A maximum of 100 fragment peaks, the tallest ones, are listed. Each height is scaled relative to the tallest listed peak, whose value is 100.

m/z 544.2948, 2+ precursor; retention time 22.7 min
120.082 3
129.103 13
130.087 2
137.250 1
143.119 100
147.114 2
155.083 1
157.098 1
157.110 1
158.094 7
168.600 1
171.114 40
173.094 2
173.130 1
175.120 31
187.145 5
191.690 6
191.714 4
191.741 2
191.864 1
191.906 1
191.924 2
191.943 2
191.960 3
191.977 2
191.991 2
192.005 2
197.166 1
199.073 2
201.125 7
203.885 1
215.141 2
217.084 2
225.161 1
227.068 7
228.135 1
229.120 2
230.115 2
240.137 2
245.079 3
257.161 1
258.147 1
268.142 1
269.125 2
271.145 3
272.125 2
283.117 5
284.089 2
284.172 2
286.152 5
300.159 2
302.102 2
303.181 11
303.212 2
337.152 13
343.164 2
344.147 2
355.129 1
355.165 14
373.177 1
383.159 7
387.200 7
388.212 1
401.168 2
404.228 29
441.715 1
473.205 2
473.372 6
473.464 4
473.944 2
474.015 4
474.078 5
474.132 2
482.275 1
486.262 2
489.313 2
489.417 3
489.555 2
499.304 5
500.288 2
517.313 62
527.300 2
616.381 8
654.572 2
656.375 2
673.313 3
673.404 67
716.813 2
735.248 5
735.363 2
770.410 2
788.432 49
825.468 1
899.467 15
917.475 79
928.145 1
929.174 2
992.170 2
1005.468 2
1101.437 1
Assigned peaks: y1 +R (175.120), y2 +Q (303.181), y3 +T (404.228), y4 +L (517.313), y5 +V (616.381), y6 +G (673.404), y7 +D (788.432), y8 +E (917.475), b2 +AV (171.114), b3 +E (300.159), y1-H2O (157.110), y1-NH3 (158.094), y2-NH3 (286.152), y3-NH3 (387.200), y4-H2O (499.304), y4-NH3 (500.288), y6-NH3 (656.375), y8-H2O (899.467), a2 (143.119), int GV-CO (129.103), int GV (157.098), int LT-CO (187.145), int VE-CO (201.125), int LT (215.141), int ED-CO (217.084), int ED-H2O (227.068), int VE (229.120), int TQ (230.115), int ED (245.079), int DGV (272.125), int EDG-H2O (284.089), int EDG (302.102), int VED (344.147), int VEDG (401.168)
Suggested sequence: AVEDGVLTQR [0.99]
Chemical formula: C45H78N14O17
Theoretical neutral mass: 1086.5669 Da
Precursor mass error: +7.4 ppm
Share of listed intensity explained: 77%
Bond coverage: 8 of 9
Source protein: Structure-specific endonuclease subunit SLX4 (SLX4, Q8IY92)
Protein positions: 728-737
Species: Homo sapiens
Peptide ends: one end was not made by the enzyme

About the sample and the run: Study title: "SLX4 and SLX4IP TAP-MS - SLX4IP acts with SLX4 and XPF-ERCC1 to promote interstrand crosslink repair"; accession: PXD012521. The material is from Homo sapiens. Sample details: strain: HEK293T; material: cells; treatment: untreated; extract: tandem affinity purification (streptavidin and S-protein beads). The protease here was trypsin. These are HCD spectra acquired on Q Exactive.